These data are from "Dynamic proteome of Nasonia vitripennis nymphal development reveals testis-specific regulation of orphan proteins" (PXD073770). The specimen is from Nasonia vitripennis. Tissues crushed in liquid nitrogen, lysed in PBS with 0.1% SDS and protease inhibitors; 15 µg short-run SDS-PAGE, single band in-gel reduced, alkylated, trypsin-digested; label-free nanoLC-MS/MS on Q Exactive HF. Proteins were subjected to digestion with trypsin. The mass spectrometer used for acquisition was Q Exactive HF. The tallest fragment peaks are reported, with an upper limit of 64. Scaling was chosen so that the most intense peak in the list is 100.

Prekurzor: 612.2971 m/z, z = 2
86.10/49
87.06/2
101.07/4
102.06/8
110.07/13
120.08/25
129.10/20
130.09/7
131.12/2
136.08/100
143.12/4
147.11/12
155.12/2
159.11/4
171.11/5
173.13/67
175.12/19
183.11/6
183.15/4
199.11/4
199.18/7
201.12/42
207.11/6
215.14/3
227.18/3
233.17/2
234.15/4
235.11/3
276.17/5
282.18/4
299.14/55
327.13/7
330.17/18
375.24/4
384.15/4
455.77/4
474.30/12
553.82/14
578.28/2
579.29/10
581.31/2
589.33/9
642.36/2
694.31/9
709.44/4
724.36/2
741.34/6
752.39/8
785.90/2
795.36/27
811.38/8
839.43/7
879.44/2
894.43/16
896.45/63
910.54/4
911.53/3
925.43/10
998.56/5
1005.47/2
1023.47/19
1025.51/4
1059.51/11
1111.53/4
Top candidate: SLEVTDTW[Oxidation]TR
Probability: 0.75
Competing matches: YYGSYDVLSR picked at isotope +1 0.05
Precursor neutral mass: 1222.580 Da
Interpreted peaks (best match): y1 = 175.12; y2 = 276.17; y4 = 579.29; y5 = 694.31; y6 = 795.36; y7 = 894.43; y8 = 1023.47; b2 = 201.12; b3 = 330.17; b2-H2O = 183.11; a2 = 173.13; imm L/I = 86.10; imm E = 102.06